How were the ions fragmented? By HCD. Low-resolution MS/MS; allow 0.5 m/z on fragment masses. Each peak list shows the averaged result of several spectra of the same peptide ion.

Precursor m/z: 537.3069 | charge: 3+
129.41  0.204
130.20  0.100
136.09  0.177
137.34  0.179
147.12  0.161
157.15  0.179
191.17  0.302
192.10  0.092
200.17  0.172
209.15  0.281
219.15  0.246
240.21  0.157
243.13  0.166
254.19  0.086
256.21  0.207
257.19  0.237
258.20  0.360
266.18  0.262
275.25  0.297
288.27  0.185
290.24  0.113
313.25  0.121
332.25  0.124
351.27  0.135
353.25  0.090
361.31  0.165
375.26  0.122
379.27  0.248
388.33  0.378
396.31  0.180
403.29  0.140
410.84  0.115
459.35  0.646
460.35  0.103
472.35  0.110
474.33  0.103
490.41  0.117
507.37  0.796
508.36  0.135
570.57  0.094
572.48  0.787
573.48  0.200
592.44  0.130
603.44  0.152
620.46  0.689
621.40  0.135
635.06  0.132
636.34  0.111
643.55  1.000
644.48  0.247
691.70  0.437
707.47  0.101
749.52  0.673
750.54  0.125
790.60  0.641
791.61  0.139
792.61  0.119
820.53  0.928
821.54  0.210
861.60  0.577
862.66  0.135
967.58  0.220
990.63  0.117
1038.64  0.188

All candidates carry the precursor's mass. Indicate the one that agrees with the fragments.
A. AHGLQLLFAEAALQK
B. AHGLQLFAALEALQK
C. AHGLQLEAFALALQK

C: AHGLQLEAFALALQK. In terms of matched b and y ions, the counts are 11 for A, 12 for B and 21 for C.

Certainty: near certain, 99%
Ions assigned: 147.12 (y(1)); 275.25 (y(2)); 388.33 (y(3)); 459.35 (y(4)); 572.48 (y(5)); 643.55 (y(6)); 790.60 (y(7)); 861.60 (y(8)); 990.63 (y(9)); 209.15 (b(2)); 266.18 (b(3)); 379.27 (b(4)); 507.37 (b(5)); 254.19 (b(5)²⁺); 620.46 (b(6)); 749.52 (b(7)); 375.26 (b(7)²⁺); 820.53 (b(8)); 410.84 (b(8)²⁺); 967.58 (b(9)); 1038.64 (b(10)); 257.19 (y(2)-H2O); 258.20 (y(2)-NH3); 191.17 (b(2)-H2O); 361.31 (b(4)-H2O); 351.27 (a(4)); 592.44 (a(6)); 460.35 (y(4)+i); 508.36 (b(5)+i); 573.48 (y(5)+i); 621.40 (b(6)+i); 644.48 (y(6)+i); 750.54 (b(7)+i); 791.61 (y(7)+i); 821.54 (b(8)+i); 862.66 (y(8)+i)